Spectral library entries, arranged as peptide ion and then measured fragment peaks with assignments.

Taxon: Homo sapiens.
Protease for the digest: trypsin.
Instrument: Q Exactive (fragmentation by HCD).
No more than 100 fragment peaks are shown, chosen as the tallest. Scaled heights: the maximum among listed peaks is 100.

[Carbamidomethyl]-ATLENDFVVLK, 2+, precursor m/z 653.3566
	100.076|3
	101.071|100 <a1>
	102.055|5 <E immonium>
	110.060|4
	120.081|16 <F immonium>
	129.102|16 <y1-H2O>
	130.087|12 <y1-NH3>
	131.070|2
	133.086|19
	136.076|10
	139.087|5
	140.082|2
	141.102|2
	143.118|3
	147.113|23 <y1>
	156.113|3
	157.097|55
	167.081|6
	169.134|16
	177.113|6
	181.061|3
	184.108|19
	185.092|65
	185.165|3
	186.086|2
	187.144|17 <internal TL-CO>
	191.095|2
	197.129|13 <internal TL-H2O>
	199.071|3
	200.139|5
	202.119|26 <a2>
	212.103|67 <b2-H2O>
	213.087|6
	213.158|2
	215.140|10 <internal TL>
	216.097|2 <internal EN-CO>
	225.124|1 <internal LE-H2O>
	226.082|4 <internal EN-H2O>
	227.066|3
	228.134|3
	230.077|3 <internal ND>
	230.114|40 <b2>
	242.186|3 <y2-H2O>
	243.134|8 <internal LE>
	244.094|1 <internal EN>
	245.076|2
	247.144|2 <internal FV>
	252.171|4
	260.197|21 <y2>
	263.103|3 <internal DF>
	280.165|7
	317.999|5
	324.118|3
	325.187|22 <b3-H2O>
	341.109|4 <internal END-H2O>
	346.212|3 <internal FVV>
	357.175|3 <internal LEN>
	359.120|5 <internal END>
	359.266|21 <y3>
	362.171|4 <internal DFV>
	377.146|8 <internal NDF>
	409.213|2
	444.218|2
	458.335|8 <y4>
	461.240|1 <internal DFVV>
	472.203|3 <internal LEND>
	476.215|9 <internal NDFV>
	488.177|3
	489.164|3
	506.187|4 <internal ENDF>
	561.807|1
	575.285|4
	583.235|4
	583.830|1
	587.243|1
	588.232|4
	605.262|5
	605.401|11 <y5>
	619.271|3
	621.841|6
	638.272|2
	663.840|3
	690.349|2
	701.314|6 <b6>
	704.325|4
	707.355|17
	718.340|6
	720.431|5 <y6>
	756.886|4
	785.341|2
	805.410|4
	817.420|4
	834.474|17 <y7>
	848.371|1
	945.499|5 <y8-H2O>
	946.484|3 <y8-NH3>
	963.515|33 <y8>
	1076.599|37 <y9>
	1177.647|9 <y10>
	1187.620|6
Match confidence: 85%